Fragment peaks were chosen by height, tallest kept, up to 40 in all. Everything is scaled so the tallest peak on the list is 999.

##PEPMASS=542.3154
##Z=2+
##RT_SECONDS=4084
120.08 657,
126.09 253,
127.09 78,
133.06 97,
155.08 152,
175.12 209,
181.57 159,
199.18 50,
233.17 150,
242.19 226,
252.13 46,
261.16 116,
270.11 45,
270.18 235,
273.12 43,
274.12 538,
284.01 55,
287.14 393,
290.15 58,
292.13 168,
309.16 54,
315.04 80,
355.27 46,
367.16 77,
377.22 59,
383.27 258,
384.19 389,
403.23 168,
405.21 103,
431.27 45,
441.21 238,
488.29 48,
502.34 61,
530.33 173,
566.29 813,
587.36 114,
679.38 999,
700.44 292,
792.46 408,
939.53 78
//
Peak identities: 120.08 imm F | 287.14 y3 | 384.19 y4 | 700.44 b6 | 383.27 b3 | 126.09 imm K(ac)-NH3 | 441.21 y5 | 270.18 b2 | 242.19 a2 | 530.33 b4 | 133.06 y1 | 367.16 y4-NH3 | 502.34 a4 | 309.16 internal-GPPG | 355.27 a3 | 252.13 internal-GPP | 431.27 internal-IFIG | 270.11 y3-NH3
Leading candidate: K(+42.01)VIFIGPPGN (near certain, 99%)
Modifications: acetylation on K1
Formula: C52H82N12O13
Error: +3.5 ppm
Bonds covered: 7 of 9
Protein: Acetyl-CoA carboxylase (ACC1, Q00955)
Precursor neutral mass: 1082.616 Da
Peptide ends: one end was not made by the enzyme
Residues the ladder does not order: K1-V2, P8-G9

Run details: Sampled organism(s): Saccharomyces cerevisiae. Experimental condition: material: cells; medium: medium lacking leucine and uracil. Proteins were subjected to digestion with trypsin. The spectra come from Orbitrap Eclipse, and fragmentation was by HCD.